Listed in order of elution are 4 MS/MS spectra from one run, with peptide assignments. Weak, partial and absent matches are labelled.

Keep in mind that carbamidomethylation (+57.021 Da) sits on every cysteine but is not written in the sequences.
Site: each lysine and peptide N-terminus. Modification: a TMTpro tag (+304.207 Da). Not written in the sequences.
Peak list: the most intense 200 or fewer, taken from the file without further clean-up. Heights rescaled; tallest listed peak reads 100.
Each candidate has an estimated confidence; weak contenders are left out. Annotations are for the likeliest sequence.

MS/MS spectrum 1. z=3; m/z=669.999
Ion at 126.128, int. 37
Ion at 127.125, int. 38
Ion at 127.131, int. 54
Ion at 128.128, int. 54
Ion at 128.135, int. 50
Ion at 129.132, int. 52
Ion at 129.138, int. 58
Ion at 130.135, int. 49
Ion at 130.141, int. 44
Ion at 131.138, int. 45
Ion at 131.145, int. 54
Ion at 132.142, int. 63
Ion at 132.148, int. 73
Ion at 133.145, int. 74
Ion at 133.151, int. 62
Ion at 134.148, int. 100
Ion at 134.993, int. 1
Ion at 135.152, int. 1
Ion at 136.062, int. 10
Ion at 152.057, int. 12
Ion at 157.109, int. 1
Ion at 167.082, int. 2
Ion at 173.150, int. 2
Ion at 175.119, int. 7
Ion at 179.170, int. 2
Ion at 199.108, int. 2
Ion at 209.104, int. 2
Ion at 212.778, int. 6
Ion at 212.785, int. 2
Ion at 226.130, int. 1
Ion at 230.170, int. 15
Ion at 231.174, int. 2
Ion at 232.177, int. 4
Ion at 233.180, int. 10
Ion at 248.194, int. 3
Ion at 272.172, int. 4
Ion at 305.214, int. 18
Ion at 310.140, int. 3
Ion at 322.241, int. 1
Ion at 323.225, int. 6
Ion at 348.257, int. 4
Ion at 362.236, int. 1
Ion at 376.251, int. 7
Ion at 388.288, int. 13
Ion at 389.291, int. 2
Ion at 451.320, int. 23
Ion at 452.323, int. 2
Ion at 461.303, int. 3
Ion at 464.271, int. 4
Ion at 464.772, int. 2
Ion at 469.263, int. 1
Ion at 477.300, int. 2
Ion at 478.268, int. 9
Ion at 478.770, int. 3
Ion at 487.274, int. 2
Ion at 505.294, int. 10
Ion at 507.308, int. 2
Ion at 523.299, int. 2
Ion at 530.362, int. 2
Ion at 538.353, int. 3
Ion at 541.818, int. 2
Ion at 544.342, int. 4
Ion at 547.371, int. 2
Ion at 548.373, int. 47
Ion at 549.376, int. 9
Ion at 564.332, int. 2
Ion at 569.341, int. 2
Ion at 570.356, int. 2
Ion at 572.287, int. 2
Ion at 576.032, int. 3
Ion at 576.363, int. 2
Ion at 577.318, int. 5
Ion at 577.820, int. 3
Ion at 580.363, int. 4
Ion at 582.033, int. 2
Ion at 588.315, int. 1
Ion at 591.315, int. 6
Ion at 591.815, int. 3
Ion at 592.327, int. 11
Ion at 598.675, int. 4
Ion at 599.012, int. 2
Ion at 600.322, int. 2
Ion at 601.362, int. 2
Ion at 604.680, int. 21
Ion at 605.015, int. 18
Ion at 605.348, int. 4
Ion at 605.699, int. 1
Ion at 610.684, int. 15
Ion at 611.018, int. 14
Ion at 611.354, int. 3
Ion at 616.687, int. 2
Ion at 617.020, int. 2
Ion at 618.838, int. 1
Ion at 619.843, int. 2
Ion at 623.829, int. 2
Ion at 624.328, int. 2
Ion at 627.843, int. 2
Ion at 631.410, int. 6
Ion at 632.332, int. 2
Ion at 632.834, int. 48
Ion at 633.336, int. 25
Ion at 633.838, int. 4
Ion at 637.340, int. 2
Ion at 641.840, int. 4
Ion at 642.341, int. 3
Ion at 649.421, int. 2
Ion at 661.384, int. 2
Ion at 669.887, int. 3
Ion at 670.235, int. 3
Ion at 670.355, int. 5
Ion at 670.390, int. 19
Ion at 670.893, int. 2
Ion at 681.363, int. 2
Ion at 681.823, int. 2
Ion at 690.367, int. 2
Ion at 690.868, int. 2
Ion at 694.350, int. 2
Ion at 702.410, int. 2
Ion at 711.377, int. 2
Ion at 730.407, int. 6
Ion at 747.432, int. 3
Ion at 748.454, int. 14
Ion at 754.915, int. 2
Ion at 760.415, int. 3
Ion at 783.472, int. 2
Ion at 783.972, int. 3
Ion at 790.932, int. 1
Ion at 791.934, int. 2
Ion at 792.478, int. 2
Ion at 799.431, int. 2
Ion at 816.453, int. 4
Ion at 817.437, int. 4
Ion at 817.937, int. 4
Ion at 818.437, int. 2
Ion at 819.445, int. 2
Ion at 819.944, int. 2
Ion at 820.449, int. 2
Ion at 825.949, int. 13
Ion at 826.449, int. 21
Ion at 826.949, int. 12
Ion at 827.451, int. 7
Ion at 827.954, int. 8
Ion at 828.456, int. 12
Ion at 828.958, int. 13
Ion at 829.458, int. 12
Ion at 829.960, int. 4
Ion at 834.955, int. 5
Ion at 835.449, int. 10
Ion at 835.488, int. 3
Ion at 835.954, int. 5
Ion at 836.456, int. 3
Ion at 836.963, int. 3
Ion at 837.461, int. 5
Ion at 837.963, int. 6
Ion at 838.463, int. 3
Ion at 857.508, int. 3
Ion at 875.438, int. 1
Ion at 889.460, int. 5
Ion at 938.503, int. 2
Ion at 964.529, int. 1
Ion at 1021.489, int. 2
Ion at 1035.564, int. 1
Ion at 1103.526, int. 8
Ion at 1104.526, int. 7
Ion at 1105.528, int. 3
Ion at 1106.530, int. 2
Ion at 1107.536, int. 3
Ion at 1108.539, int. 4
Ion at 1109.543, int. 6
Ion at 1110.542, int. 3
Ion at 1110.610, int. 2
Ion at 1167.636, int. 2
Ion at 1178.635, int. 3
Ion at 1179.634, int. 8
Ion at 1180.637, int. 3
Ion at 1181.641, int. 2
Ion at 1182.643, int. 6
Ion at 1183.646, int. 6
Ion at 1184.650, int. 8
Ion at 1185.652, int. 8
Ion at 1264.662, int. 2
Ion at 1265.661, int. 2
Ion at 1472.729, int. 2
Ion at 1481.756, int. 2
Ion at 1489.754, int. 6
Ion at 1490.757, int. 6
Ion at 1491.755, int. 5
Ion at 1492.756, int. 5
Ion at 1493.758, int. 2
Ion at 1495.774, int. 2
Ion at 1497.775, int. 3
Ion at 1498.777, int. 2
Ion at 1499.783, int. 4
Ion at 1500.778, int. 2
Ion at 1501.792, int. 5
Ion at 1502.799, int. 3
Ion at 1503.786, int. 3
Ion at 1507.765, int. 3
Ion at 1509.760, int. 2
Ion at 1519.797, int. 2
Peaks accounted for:
126.13	reporter
127.13	reporter
127.13	reporter
128.13	reporter
128.14	reporter
129.13	reporter
129.14	reporter
130.14	reporter
130.14	reporter
131.14	reporter
131.15	reporter
132.14	reporter
132.15	reporter
133.15	reporter
133.15	reporter
134.15	reporter
135.15	reporter
157.11	y1-H2O
175.12	y1
305.21	intact tag
348.26	a1
376.25	b1
477.30	b2
564.33	a3
592.33	b3
623.83	b8-H3PO4²⁺
624.33	b8-H3PO4²⁺ iso1
819.45	y6
820.45	y6 iso1
Peptide call: ATDSRWS(ph)RDPLYR picked at isotope +1 (35%); alternatively ATDS(ph)RWSRDPLYR picked at isotope +1 (35%); alternatively ATDSRWSRDPLY(ph)R picked at isotope +1 (20%)
Same sequence; the site is what is uncertain.

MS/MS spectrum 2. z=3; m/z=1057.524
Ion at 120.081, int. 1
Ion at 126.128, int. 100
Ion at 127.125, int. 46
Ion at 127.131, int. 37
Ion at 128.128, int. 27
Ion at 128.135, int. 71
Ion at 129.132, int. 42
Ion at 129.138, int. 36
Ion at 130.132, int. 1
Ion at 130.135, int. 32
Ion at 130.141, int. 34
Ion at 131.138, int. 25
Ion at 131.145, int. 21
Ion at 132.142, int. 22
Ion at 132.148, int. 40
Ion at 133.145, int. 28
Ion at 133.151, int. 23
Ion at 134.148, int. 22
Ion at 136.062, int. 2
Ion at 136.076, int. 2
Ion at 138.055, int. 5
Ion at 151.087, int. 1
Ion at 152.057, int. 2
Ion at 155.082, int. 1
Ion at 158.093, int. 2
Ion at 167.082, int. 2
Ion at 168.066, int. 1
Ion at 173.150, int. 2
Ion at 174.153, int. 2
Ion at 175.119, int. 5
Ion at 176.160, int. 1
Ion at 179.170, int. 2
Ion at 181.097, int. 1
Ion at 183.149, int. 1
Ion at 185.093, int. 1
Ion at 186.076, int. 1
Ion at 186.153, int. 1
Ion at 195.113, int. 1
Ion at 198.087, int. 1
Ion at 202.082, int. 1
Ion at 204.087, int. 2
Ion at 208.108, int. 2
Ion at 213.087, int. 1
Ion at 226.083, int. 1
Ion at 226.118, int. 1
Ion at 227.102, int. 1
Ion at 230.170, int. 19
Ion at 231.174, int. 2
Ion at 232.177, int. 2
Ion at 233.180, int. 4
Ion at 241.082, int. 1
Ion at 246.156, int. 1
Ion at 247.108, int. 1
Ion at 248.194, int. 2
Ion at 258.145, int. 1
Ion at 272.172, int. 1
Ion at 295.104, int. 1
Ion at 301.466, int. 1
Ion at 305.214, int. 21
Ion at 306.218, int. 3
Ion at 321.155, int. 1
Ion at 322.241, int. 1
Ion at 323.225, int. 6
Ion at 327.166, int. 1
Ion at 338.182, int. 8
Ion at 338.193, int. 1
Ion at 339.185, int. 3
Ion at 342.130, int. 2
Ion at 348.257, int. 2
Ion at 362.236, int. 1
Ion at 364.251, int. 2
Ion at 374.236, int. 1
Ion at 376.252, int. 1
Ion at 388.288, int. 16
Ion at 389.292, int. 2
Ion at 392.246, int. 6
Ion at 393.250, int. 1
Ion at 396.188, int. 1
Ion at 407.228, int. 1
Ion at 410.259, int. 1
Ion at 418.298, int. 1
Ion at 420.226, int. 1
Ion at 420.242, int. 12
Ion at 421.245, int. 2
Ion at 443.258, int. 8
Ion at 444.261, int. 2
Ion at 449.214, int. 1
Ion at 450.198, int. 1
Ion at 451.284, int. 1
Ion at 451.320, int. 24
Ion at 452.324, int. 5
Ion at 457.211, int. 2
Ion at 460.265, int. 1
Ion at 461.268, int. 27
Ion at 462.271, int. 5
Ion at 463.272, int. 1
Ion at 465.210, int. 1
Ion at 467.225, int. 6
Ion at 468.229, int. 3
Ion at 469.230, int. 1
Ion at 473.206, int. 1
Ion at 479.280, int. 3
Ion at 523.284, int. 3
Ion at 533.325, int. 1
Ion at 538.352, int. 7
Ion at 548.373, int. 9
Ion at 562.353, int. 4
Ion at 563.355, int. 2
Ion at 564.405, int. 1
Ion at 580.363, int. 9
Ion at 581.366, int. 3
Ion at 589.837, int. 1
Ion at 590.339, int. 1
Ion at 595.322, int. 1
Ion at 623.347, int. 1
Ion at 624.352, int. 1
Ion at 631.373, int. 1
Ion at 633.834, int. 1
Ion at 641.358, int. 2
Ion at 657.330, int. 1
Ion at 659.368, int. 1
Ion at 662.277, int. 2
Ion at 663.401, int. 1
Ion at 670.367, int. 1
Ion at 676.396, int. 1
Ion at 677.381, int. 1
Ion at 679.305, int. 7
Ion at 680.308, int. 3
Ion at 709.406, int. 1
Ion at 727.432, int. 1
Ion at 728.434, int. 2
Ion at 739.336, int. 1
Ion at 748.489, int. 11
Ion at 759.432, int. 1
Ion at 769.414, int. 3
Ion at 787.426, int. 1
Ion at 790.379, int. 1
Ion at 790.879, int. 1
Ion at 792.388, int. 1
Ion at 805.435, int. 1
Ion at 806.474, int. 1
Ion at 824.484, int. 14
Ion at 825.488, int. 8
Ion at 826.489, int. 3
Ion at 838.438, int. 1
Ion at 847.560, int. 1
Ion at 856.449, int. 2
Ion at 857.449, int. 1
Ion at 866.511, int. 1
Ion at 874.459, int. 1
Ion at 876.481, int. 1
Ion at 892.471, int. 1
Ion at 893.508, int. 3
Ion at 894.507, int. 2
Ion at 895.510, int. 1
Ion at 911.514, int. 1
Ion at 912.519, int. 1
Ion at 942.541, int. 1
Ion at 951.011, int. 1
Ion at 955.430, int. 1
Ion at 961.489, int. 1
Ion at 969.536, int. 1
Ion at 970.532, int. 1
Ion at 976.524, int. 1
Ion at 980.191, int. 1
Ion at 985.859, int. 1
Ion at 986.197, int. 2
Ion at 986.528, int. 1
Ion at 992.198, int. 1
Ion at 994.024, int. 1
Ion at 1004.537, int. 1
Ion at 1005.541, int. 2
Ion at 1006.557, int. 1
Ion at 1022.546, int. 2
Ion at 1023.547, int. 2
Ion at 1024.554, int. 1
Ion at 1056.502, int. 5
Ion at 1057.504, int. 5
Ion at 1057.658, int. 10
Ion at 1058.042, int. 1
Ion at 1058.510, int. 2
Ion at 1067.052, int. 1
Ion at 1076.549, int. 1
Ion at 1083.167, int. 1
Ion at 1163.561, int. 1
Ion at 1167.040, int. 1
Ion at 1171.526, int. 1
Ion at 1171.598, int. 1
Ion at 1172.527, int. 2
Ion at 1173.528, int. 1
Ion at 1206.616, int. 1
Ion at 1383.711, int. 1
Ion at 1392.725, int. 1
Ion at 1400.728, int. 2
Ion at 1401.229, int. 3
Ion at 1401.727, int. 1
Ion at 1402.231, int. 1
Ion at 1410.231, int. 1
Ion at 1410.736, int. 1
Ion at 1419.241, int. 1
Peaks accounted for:
120.08	F immonium
126.13	reporter
127.13	reporter
127.13	reporter
128.13	reporter
128.14	reporter
129.13	reporter
129.14	reporter
130.13	reporter
130.14	reporter
130.14	reporter
131.14	reporter
131.15	reporter
132.14	reporter
132.15	reporter
133.15	reporter
133.15	reporter
134.15	reporter
305.21	intact tag
306.22	intact tag iso1
327.17	internal PTQ
364.25	a1
392.25	b1
393.25	b1 iso1
451.28	a2
451.32	y1
452.32	y1 iso1
461.27	b2-H2O
462.27	b2-H2O iso1
463.27	b2-H2O iso2
479.28	b2
562.35	y2-H2O
563.36	y2-H2O iso1
580.36	y2
581.37	y2 iso1
659.37	b4-H2O
676.40	internal NEK
677.38	b4
727.43	y3
728.43	y3 iso1
787.43	b5-H2O
805.44	b5
806.47	y4-H2O
824.48	y4
825.49	y4 iso1
826.49	y4 iso2
874.46	b6-H3PO4
893.51	y5-H3PO4
894.51	y5-H3PO4 iso1
895.51	y5-H3PO4 iso2
1022.55	y6-H3PO4
1023.55	y6-H3PO4 iso1
1024.55	y6-H3PO4 iso2
Peptide call: SSPTQS(ph)LSNSNEKES(ph)PFEK picked at isotope +2 (55%); alternatively SSPTQSLS(ph)NSNEKES(ph)PFEK picked at isotope +2 (25%); alternatively SSPTQSLSNS(ph)NEKES(ph)PFEK picked at isotope +2 (15%)
Same sequence; the site is what is uncertain.

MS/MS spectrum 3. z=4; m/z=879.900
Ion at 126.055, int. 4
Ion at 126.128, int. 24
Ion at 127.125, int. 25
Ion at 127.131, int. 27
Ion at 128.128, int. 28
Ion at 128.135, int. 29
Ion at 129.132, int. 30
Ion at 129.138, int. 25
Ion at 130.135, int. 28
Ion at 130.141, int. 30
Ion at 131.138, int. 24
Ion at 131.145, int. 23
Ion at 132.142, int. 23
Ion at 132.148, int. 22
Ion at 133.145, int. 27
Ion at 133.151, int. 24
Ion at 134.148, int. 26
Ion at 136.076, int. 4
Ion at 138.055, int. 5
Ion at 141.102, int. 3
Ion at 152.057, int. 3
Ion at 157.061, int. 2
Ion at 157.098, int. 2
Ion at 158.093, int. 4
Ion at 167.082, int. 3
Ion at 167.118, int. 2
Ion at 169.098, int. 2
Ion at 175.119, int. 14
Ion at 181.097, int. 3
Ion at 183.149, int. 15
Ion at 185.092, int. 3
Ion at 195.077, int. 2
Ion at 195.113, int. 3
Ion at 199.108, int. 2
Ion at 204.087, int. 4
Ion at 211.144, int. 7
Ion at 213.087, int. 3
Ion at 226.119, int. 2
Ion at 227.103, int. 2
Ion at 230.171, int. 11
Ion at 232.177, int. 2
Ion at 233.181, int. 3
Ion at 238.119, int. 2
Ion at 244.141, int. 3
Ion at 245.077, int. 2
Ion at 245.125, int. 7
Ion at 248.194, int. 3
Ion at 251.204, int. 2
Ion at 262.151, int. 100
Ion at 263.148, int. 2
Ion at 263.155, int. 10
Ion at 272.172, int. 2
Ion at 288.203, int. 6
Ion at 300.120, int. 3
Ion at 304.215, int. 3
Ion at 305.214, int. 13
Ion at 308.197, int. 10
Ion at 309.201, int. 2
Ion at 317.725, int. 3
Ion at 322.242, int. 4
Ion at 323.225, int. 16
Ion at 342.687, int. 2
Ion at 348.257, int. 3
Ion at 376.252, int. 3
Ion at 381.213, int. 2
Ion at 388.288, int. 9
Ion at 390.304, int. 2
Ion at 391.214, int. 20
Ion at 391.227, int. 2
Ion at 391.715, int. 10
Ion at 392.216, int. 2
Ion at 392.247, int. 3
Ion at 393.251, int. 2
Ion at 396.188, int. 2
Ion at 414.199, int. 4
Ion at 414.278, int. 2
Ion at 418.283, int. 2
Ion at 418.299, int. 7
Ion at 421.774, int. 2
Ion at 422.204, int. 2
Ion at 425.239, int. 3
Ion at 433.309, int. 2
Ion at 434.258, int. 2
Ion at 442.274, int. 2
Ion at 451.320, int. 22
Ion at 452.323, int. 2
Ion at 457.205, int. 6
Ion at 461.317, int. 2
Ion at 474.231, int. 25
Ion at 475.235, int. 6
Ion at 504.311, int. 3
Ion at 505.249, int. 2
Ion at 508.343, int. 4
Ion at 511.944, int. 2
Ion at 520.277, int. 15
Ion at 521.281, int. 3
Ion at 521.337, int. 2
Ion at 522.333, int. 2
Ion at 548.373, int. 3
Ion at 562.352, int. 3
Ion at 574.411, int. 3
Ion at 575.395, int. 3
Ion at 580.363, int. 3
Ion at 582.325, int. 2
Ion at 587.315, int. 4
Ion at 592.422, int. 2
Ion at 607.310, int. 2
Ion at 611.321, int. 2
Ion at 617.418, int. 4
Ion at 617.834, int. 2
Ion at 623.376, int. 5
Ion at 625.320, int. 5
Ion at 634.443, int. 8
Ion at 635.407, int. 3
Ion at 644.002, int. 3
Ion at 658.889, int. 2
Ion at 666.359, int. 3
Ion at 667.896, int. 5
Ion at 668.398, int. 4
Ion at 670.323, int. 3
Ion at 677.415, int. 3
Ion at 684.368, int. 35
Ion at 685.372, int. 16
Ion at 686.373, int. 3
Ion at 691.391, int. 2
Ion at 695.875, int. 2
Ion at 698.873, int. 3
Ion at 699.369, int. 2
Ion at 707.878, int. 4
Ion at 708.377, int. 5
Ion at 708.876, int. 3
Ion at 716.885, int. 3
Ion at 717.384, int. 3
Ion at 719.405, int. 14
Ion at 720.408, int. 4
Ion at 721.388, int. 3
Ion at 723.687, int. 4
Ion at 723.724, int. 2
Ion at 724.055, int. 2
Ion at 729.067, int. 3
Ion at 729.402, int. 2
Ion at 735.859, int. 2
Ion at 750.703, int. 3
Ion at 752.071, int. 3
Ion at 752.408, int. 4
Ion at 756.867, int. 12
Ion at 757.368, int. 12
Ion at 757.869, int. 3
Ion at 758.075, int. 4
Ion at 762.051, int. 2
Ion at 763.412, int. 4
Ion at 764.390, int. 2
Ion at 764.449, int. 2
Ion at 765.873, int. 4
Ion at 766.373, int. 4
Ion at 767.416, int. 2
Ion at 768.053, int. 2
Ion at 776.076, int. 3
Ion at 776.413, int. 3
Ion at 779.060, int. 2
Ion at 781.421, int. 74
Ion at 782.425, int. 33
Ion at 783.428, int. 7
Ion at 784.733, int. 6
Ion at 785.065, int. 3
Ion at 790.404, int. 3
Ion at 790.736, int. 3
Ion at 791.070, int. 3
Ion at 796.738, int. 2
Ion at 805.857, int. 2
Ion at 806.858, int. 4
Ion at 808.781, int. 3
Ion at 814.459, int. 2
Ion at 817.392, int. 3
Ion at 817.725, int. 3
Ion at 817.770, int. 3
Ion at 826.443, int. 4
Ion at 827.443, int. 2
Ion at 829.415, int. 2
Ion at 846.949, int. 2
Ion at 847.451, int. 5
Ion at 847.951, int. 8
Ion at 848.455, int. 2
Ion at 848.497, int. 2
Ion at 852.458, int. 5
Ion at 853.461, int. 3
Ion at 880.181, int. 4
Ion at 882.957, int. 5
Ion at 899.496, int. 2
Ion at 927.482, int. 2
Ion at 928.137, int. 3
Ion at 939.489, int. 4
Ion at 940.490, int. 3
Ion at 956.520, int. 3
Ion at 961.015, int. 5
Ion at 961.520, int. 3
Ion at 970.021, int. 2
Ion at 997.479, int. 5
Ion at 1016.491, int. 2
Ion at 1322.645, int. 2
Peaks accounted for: none
Peptide call: unidentified

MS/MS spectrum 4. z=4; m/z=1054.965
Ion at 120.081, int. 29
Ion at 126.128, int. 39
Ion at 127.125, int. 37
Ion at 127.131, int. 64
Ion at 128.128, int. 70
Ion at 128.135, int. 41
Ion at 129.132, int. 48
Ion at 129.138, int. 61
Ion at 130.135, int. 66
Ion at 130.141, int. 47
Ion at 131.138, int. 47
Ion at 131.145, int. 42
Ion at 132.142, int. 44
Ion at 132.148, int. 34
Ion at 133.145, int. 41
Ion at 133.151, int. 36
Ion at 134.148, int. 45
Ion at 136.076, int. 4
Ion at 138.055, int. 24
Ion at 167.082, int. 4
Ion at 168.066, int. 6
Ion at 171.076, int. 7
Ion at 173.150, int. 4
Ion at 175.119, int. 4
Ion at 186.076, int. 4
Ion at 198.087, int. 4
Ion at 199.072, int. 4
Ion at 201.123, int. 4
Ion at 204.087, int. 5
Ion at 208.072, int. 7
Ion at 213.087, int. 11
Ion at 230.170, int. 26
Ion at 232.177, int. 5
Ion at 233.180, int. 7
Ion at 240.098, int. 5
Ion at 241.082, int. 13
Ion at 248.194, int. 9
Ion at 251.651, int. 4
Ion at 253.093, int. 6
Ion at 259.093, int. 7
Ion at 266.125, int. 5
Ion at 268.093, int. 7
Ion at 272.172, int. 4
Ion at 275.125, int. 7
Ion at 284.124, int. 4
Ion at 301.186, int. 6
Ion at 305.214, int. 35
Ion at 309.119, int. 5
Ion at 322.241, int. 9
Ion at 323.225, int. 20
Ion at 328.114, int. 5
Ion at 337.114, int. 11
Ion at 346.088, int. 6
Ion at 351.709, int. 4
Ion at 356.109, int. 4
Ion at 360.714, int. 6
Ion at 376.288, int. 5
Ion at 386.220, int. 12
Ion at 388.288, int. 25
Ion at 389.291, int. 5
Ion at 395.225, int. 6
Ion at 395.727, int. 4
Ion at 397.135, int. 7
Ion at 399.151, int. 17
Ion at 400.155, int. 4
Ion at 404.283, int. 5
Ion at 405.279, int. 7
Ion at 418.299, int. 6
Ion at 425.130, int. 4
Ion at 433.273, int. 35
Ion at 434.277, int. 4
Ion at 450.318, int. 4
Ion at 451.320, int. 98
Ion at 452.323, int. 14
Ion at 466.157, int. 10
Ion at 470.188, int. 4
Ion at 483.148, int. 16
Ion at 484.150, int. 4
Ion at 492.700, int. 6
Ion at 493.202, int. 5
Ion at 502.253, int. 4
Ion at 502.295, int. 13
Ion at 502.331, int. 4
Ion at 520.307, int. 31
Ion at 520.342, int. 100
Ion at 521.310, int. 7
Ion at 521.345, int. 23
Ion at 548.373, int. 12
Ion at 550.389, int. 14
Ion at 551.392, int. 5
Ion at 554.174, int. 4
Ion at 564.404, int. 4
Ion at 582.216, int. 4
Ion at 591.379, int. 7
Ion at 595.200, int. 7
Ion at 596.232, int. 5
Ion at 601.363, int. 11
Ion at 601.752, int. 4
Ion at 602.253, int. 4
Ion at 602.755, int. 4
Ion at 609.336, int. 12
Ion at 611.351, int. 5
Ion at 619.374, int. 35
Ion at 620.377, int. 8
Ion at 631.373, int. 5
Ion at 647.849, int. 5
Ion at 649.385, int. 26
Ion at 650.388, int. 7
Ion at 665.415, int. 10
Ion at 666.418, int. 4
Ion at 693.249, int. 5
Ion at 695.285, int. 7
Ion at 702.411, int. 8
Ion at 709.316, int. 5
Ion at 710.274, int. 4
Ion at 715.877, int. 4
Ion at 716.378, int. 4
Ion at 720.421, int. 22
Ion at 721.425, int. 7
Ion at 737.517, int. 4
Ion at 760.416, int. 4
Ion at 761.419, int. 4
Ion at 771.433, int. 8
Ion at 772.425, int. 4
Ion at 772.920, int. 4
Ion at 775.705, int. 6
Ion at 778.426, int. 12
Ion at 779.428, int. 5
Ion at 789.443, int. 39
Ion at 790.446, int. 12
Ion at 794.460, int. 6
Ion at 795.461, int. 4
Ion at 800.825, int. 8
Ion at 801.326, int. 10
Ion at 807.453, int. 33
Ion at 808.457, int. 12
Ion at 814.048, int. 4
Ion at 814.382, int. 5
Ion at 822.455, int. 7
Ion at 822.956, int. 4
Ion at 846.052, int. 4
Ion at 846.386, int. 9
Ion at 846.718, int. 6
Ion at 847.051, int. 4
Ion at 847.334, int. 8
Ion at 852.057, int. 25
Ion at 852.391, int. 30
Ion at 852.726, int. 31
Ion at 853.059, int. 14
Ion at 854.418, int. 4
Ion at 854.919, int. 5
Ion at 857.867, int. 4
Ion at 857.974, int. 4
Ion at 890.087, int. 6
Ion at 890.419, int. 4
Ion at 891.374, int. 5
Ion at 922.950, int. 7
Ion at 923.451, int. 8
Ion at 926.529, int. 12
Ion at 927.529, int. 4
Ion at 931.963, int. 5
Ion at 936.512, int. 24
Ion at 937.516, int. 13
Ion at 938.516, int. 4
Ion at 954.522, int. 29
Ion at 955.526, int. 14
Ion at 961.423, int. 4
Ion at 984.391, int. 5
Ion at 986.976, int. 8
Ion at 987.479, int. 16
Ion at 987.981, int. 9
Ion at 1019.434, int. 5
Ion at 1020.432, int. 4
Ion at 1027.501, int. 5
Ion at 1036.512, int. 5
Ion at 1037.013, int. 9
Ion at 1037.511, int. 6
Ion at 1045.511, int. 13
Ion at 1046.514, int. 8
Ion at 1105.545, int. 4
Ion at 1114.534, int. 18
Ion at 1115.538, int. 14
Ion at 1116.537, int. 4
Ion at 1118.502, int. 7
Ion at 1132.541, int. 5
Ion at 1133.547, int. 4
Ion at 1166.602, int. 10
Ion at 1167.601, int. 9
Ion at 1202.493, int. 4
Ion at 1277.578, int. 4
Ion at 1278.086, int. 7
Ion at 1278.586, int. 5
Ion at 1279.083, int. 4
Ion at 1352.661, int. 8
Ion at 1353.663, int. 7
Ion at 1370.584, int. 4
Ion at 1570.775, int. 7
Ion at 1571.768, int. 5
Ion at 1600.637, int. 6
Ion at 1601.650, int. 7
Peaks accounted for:
126.13	reporter
127.13	reporter
127.13	reporter
128.13	reporter
128.14	reporter
129.13	reporter
129.14	reporter
130.14	reporter
130.14	reporter
131.14	reporter
131.15	reporter
132.14	reporter
132.15	reporter
133.15	reporter
133.15	reporter
134.15	reporter
136.08	Y immonium
175.12	y1
201.12	y4³⁺
301.19	y4²⁺
305.21	intact tag
351.71	y5²⁺
386.22	y6-H2O²⁺
395.23	y6²⁺
395.73	y6²⁺ iso1
601.36	y4
702.41	y5
771.43	y6-H2O
789.44	y6
790.45	y6 iso1
Peptide call: DPDS(ph)NPYSLLDNTESDQTADTDASESHHSTNRRR picked at isotope +1 (15%); alternatively DPDSNPY(ph)SLLDNTESDQTADTDASESHHSTNRRR picked at isotope +1 (15%); alternatively DPDS(ph)NPYSLLDN(deam)TESDQTADTDASESHHSTNRRR (15%); alternatively DPDS(ph)N(deam)PYSLLDNTESDQTADTDASESHHSTNRRR (10%)

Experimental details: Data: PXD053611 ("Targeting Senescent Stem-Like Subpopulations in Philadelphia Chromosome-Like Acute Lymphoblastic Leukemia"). The biological material was derived from Mus musculus. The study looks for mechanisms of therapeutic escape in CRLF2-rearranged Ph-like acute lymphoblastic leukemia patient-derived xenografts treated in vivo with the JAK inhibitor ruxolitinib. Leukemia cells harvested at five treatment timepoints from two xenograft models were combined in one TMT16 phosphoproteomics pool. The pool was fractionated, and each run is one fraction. Cells were lysed, digested, desalted and labelled with TMT16, then pooled. The pool was separated by high-pH HPLC into 40 fractions concatenated to 20. Phosphopeptides were enriched with TiO2 and analysed on a Q Exactive HF. Sample details: run type: fraction series; material: leukemia cells from xenograft; health: CRLF2-rearranged Ph-like B-cell acute lymphoblastic leukemia; treatment: ruxolitinib in vivo; extract: TiO2 phosphopeptide enrichment; mixed channels: ruxolitinib 0, 3, 7, 28, 56 days in two xenograft models; fraction: 18. Proteins were subjected to digestion with trypsin. Peptides were fragmented with HCD and the spectra were recorded on Q Exactive HF.